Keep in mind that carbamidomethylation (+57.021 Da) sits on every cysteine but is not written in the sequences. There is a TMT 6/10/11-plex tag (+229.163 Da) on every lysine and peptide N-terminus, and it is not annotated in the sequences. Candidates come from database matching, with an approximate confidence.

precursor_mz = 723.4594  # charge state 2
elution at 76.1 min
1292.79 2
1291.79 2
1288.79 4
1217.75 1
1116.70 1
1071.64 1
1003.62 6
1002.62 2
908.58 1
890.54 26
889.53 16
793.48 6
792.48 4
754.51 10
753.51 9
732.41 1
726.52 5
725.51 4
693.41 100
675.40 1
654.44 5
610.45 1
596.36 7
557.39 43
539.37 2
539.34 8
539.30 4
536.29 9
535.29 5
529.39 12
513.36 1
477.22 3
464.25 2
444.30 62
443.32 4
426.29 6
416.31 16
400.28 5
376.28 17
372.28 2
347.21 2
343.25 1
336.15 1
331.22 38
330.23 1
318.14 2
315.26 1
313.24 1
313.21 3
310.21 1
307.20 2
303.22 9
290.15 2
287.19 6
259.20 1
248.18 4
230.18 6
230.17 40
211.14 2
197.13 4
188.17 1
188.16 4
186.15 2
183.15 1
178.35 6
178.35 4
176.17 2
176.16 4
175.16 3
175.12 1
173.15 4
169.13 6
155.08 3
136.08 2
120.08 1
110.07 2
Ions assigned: 376.28 -> y1, 539.34 -> y2, 596.36 -> y3, 693.41 -> y4, 347.21 -> y4++, 792.48 -> y5, 889.53 -> y6, 1002.62 -> y7, 331.22 -> b1, 444.30 -> b2, 557.39 -> b3, 654.44 -> b4, 753.51 -> b5, 675.40 -> y4-H2O, 426.29 -> b2-H2O, 539.37 -> b3-H2O, 303.22 -> a1, 416.31 -> a2, 529.39 -> a3, 725.51 -> a5, 155.08 -> int(PG), 169.13 -> int(PV-CO), 183.15 -> int(LP-CO), 197.13 -> int(PV), 211.14 -> int(LP), 310.21 -> int(LPV), 318.14 -> int(PGY), 136.08 -> imm. Y, 230.17 -> intact tag
Putative IDs:
#1 TLLPVPGYK: 0.99
Modifications: only the fixed ones
Matched intensity: 72%
Backbone bonds with an ion: 8 of 8
From protein: Valine--tRNA ligase (Vars1, Q9Z1Q9)
Residues: 498-506
Species: Mus musculus
Observed mass: 1444.904 Da

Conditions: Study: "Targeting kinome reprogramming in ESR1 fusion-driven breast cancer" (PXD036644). Species in the dataset: Homo sapiens and Mus musculus. The study profiles proteome, phosphoproteome and enriched kinome of estrogen receptor-positive breast cancer patient-derived xenograft tumors, including ESR1 fusion-driven models, to find kinase reprogramming that could be targeted. Tumors were compared in multiplexed TMT experiments with deep fractionation and by targeted kinobead assays. The sample: material: patient-derived xenograft tumor; clinical group: ER-positive breast cancer; fraction: 05. Digestion of the proteins employed trypsin. Instrument: LTQ Orbitrap, HCD.